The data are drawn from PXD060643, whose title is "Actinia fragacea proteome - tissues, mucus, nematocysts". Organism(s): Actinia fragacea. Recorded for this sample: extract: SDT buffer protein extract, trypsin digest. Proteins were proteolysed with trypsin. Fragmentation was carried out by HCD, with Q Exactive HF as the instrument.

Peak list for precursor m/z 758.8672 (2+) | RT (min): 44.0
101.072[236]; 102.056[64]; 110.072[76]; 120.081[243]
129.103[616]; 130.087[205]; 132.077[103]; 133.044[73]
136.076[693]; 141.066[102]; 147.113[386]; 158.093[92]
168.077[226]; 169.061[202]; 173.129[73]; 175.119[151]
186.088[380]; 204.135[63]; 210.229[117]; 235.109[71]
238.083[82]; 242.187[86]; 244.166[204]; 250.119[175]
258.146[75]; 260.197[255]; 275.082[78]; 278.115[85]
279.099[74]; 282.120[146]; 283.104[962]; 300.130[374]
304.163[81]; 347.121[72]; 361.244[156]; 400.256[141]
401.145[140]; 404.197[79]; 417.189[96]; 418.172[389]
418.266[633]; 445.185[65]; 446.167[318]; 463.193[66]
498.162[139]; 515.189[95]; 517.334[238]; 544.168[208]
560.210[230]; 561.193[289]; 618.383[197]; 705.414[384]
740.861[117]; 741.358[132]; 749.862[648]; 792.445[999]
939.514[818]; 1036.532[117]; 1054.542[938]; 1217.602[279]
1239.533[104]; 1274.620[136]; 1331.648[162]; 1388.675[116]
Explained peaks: y1 at 147.113 | y2 at 260.197 | y3 at 361.244 | y4 at 418.266 | y5 at 517.334 | y6 at 618.383 | y7 at 705.414 | y8 at 792.445 | y9 at 939.514 | y10 at 1054.542 | y11 at 1217.602 | y12 at 1331.648 | y13 at 1388.675 | b2 at 186.088 | b3 at 300.130 | b4 at 463.193 | y1-H2O at 129.103 | y1-NH3 at 130.087 | y2-H2O at 242.187 | y4-H2O at 400.256 | y10-H2O at 1036.532 | b2-H2O at 168.077 | b2-NH3 at 169.061 | b3-H2O at 282.120 | b3-NH3 at 283.104 | b4-H2O at 445.185 | b4-NH3 at 446.167 | b5-H2O at 560.210 | b5-NH3 at 561.193 | b12-H2O at 1239.533 | a1 at 101.072 | a2 at 158.093 | precursor-H2O++ at 749.862 | int. FS at 235.109 | int. NY-CO at 250.119 | int. TVG at 258.146 | int. NY at 278.115 | int. YD at 279.099 | Imm-F at 120.081 | Imm-Y at 136.076
Putative IDs:
- QGNYDFSSTVGTIK - 99%
PTMs: none
Error: -0.5 ppm
Share of listed intensity explained: 81%
Order not shown by the fragments: none